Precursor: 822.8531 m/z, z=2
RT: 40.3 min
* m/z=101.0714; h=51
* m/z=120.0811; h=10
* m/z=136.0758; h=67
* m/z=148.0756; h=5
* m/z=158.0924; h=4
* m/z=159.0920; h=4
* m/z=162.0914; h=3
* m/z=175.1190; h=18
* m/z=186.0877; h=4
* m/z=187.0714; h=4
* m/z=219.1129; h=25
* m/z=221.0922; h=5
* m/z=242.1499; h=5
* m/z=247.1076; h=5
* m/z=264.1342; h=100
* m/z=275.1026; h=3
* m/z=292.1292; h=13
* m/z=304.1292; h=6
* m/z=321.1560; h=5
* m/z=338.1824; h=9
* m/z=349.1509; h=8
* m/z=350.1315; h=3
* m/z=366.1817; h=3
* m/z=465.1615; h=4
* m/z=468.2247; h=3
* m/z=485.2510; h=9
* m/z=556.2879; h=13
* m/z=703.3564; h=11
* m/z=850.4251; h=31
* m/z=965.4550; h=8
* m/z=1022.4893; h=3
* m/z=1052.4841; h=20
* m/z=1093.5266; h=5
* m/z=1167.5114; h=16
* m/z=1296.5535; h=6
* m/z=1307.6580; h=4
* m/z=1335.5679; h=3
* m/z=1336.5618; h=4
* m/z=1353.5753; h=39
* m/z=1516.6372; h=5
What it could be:
1. [Carbamidomethyl]-AYGEDSDFFAFYR (more likely than not)
Annotated peaks: 175.1190 (y1) | 338.1824 (y2) | 485.2510 (y3) | 556.2879 (y4) | 703.3564 (y5) | 850.4251 (y6) | 965.4550 (y7) | 1052.4841 (y8) | 1167.5114 (y9) | 1296.5535 (y10) | 1353.5753 (y11) | 1516.6372 (y12) | 292.1292 (b2) | 349.1509 (b3) | 158.0924 (y1-NH3) | 468.2247 (y3-NH3) | 1335.5679 (y11-H2O) | 101.0714 (a1) | 264.1342 (a2) | 321.1560 (a3) | 187.0714 (GE internal) | 219.1129 (FA internal) | 221.0922 (YG internal) | 366.1817 (FFA internal) | 465.1615 (YGED internal) | 120.0811 (imm. F) | 136.0758 (imm. Y) | 1336.5618 (y11-H2O M+1)

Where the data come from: The sample was sourced from Methylomonas sp. Sample details: strain: DH-1; material: cells; medium: nitrate mineral salts medium with 20% methane. The proteins had been digested by trypsin. MS2 spectra: HCD, acquired on Q Exactive Plus.